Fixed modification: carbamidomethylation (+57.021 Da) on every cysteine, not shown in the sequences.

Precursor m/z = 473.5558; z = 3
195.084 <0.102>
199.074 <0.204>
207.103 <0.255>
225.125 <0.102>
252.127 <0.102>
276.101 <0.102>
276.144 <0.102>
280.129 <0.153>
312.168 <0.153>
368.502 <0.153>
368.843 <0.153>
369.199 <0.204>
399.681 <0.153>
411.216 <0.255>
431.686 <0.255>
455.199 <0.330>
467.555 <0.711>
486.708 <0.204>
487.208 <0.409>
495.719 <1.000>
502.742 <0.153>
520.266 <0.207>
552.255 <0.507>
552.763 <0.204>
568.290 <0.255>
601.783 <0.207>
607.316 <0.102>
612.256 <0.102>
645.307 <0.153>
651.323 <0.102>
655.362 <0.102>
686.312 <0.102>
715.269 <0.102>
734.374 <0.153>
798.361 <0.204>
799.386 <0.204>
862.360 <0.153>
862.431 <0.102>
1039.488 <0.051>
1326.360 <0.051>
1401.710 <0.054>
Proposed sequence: ESVLQM[Oxidation]M[Oxidation]QAGHR
Match confidence: 0.99
Also possible: none
Calculated mass: 1417.6442 Da
Mass error: +1.0 ppm
Bond coverage: 7 of 11
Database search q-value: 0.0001
Source protein: Lon protease homolog, mitochondrial (LONP1, A0A8D1J7Z7)
Order not shown by the fragments: Q8-A9, G10-R12
Matched peaks: 495.719 -> y8++ | 467.555 -> parent-H2O+++ | 552.255 -> y9++ | 487.208 -> y8-NH3++ | 411.216 -> b4-H2O | 431.686 -> y7++ | 568.290 -> y5 | 601.783 -> y10++ | 199.074 -> b2-H2O | 369.199 -> y3 | 798.361 -> y7-CH4SO | 645.307 -> y11++ | 862.360 -> y7 | 276.101 -> internal QM[Oxidation] | 686.312 -> b6-H2O

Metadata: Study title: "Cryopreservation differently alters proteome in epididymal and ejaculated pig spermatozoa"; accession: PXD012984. Sample source (organism): Sus scrofa domesticus. For digestion, trypsin was used. Recorded on TripleTOF 5600.